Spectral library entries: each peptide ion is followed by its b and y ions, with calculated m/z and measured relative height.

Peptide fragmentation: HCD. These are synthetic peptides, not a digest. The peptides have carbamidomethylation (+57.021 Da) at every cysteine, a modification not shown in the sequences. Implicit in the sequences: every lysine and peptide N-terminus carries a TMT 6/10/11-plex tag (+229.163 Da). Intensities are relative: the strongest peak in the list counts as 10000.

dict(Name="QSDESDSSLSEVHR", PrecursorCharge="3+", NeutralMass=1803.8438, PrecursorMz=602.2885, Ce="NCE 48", peaks=[(156.593, 300, "y2++"), (175.119, 10000, "y1"), (312.178, 1801, "y2"), (358.229, 2900, "b1"), (411.246, 2500, "y3"), (445.261, 4500, "b2"), (540.289, 1100, "y4"), (560.288, 8398, "b3"), (627.321, 4399, "y5"), (689.330, 3401, "b4"), (740.405, 1000, "y6"), (776.362, 800, "b5"), (827.437, 1000, "y7"), (891.389, 2500, "b6"), (978.421, 600, "b7")])

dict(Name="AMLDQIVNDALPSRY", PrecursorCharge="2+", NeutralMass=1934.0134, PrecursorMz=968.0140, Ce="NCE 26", peaks=[(301.207, 2500, "b1"), (338.182, 200, "y2"), (425.214, 200, "y3"), (432.248, 2200, "b2"), (522.267, 5898, "y4"), (545.332, 1899, "b3"), (635.351, 1000, "y5"), (660.359, 8301, "b4"), (706.388, 10000, "y6"), (788.417, 1100, "b5"), (821.415, 500, "y7"), (877.477, 2400, "b14++"), (901.501, 1400, "b6"), (935.458, 1100, "y8"), (1000.570, 1000, "b7"), (1034.526, 1000, "y9"), (1229.640, 2600, "b9"), (1275.669, 1400, "y11"), (1390.696, 200, "y12"), (1413.761, 700, "b11")])

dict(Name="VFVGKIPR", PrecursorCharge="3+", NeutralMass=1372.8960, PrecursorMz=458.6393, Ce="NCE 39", peaks=[(175.119, 4900, "y1"), (272.172, 3999, "y2"), (329.239, 4399, "b1"), (385.256, 800, "y3"), (400.271, 800, "y5++"), (449.805, 800, "y6++"), (476.307, 4800, "b2"), (495.331, 10000, "b5++"), (523.340, 3201, "y7++"), (551.873, 1000, "b6++"), (575.375, 1300, "b3"), (632.397, 1300, "b4"), (742.514, 300, "y4"), (799.535, 1400, "y5"), (898.604, 1200, "y6"), (1045.672, 2100, "y7")])

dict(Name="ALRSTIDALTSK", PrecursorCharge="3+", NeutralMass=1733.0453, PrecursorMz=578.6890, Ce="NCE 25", peaks=[(282.681, 300, "y3++"), (285.700, 200, "b3++"), (329.216, 100, "b4++"), (376.276, 500, "y1"), (379.740, 200, "b5++"), (436.282, 200, "b6++"), (463.308, 1300, "y2"), (493.795, 10000, "b7++"), (529.314, 1200, "b8++"), (564.355, 3201, "y3"), (585.856, 1801, "b9++"), (636.380, 1000, "b10++"), (677.440, 600, "y4"), (679.896, 300, "b11++"), (748.477, 4299, "y5"), (863.504, 300, "y6"), (986.583, 200, "b7"), (1057.620, 200, "b8"), (1170.704, 100, "b9")])

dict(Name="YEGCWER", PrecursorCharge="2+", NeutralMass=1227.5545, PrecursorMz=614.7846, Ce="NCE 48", peaks=[(175.119, 10000, "y1"), (304.162, 800, "y2"), (393.234, 2800, "b1"), (490.241, 600, "y3"), (522.276, 3501, "b2"), (579.298, 3501, "b3"), (650.271, 300, "y4"), (707.293, 2100, "y5"), (739.328, 2300, "b4"), (836.336, 400, "y6")])

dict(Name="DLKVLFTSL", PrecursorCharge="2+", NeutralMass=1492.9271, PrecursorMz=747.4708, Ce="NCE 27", peaks=[(219.134, 500, "y2"), (320.182, 400, "y3"), (345.197, 1600, "b1"), (457.807, 1700, "b4++"), (458.281, 300, "b2"), (467.250, 400, "y4"), (514.349, 4800, "b5++"), (587.884, 8799, "b6++"), (638.407, 10000, "b7++"), (681.924, 8701, "b8++"), (815.539, 300, "b3"), (914.608, 700, "b4"), (1027.692, 800, "b5"), (1036.660, 300, "y7"), (1149.745, 800, "y8"), (1174.760, 400, "b6")])

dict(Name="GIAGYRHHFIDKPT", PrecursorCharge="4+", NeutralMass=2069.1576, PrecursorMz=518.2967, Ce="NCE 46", peaks=[(217.118, 5698, "y2"), (287.192, 1700, "b1"), (374.544, 500, "b8+++"), (400.276, 2400, "b2"), (423.567, 200, "b9+++"), (424.253, 10000, "b6++"), (471.313, 1300, "b3"), (492.782, 7798, "b7++"), (528.334, 2300, "b4"), (561.312, 8198, "b8++"), (574.376, 1899, "y3"), (612.340, 500, "y8++"), (634.846, 1200, "b9++"), (689.403, 1500, "y4"), (690.391, 800, "y9++"), (691.398, 2300, "b5"), (748.902, 1700, "b11++"), (800.433, 200, "y11++"), (802.487, 1200, "y5"), (835.952, 200, "y12++"), (847.499, 1400, "b6"), (984.558, 400, "b7")])

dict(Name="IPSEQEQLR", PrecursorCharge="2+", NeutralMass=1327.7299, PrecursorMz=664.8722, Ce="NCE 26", peaks=[(175.119, 714, "y1"), (343.254, 7856, "b1"), (656.382, 1428, "b4"), (986.490, 10000, "y8")])

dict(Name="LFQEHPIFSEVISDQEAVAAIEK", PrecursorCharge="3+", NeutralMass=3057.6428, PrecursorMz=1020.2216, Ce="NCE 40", peaks=[(343.254, 3000, "b1"), (376.276, 7100, "y1"), (442.745, 7202, "b5++"), (490.323, 1801, "b2"), (491.271, 2300, "b6++"), (505.318, 4700, "y2"), (547.813, 4600, "b7++"), (618.402, 5601, "y3"), (621.348, 3101, "b8++"), (664.864, 900, "b9++"), (689.440, 3899, "y4"), (729.385, 3799, "b10++"), (747.424, 10000, "b4"), (760.477, 5400, "y5"), (778.919, 2100, "b11++"), (835.461, 500, "b12++"), (859.545, 2000, "y6"), (884.483, 9902, "b5"), (930.582, 1700, "y7"), (936.491, 500, "b14++"), (981.536, 700, "b6"), (1000.520, 400, "b15++"), (1059.625, 800, "y8"), (1094.620, 600, "b7"), (1187.683, 600, "y9"), (1241.688, 400, "b8"), (1389.742, 800, "y11"), (1457.763, 500, "b10"), (1502.826, 300, "y12"), (1556.831, 400, "b11")])

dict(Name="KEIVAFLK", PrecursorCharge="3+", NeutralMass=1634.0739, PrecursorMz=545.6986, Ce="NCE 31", peaks=[(294.218, 1200, "b1++"), (358.739, 7598, "b2++"), (376.276, 6001, "y1"), (415.281, 8701, "b3++"), (464.815, 10000, "b4++"), (489.360, 4099, "y2"), (500.334, 9902, "b5++"), (573.868, 6602, "b6++"), (630.410, 3401, "b7++"), (636.428, 5898, "y3"), (707.465, 7100, "y4"), (806.534, 4299, "y5"), (829.555, 700, "b3"), (919.618, 1300, "y6"), (928.623, 500, "b4"), (999.660, 1000, "b5"), (1048.660, 600, "y7"), (1146.729, 600, "b6")])

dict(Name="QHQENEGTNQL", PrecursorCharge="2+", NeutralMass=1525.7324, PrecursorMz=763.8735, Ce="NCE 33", peaks=[(132.102, 200, "y1"), (260.160, 2000, "y2"), (358.229, 2100, "b1"), (374.203, 1400, "y3"), (433.720, 3101, "b5++"), (475.251, 400, "y4"), (495.288, 4800, "b2"), (498.241, 7100, "b6++"), (526.752, 5498, "b7++"), (532.273, 300, "y5"), (577.275, 3401, "b8++"), (623.346, 4900, "b3"), (634.297, 10000, "b9++"), (661.315, 200, "y6"), (698.326, 7500, "b10++"), (752.389, 5298, "b4"), (775.358, 200, "y7"), (866.432, 4099, "b5"), (995.474, 4800, "b6"), (1052.496, 2600, "b7"), (1153.544, 2600, "b8"), (1169.518, 100, "y10"), (1267.586, 2600, "b9")])

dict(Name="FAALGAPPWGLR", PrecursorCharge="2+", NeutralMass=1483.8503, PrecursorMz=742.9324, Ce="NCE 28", peaks=[(175.119, 2400, "y1"), (288.203, 100, "y2"), (345.224, 400, "y3"), (377.239, 4399, "b1"), (448.276, 4099, "b2"), (519.313, 4399, "b3"), (628.357, 400, "y5"), (632.397, 4500, "b4"), (689.418, 2800, "b5"), (725.409, 6802, "y6"), (760.456, 10000, "b6"), (796.446, 1100, "y7"), (853.468, 4700, "y8"), (857.508, 300, "b7"), (966.552, 2000, "y9"), (1037.589, 2000, "y10"), (1108.626, 3000, "y11"), (1140.640, 400, "b9"), (1197.662, 300, "b10"), (1310.746, 500, "b11")])

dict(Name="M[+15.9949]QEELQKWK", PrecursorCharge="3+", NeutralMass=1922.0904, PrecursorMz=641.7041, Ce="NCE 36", peaks=[(376.276, 9287, "y1"), (377.206, 2142, "b1"), (460.310, 3572, "y3++"), (505.264, 476, "b2"), (524.339, 3809, "y4++"), (562.355, 9048, "y2"), (580.881, 7856, "y5++"), (634.307, 952, "b3"), (645.403, 5000, "y6++"), (681.379, 1666, "b7++"), (709.924, 4761, "y7++"), (763.349, 1666, "b4"), (773.953, 10000, "y8++"), (919.613, 2856, "y3"), (1004.492, 476, "b6"), (1047.672, 1666, "y4"), (1160.756, 714, "y5"), (1289.798, 476, "y6"), (1418.841, 476, "y7")])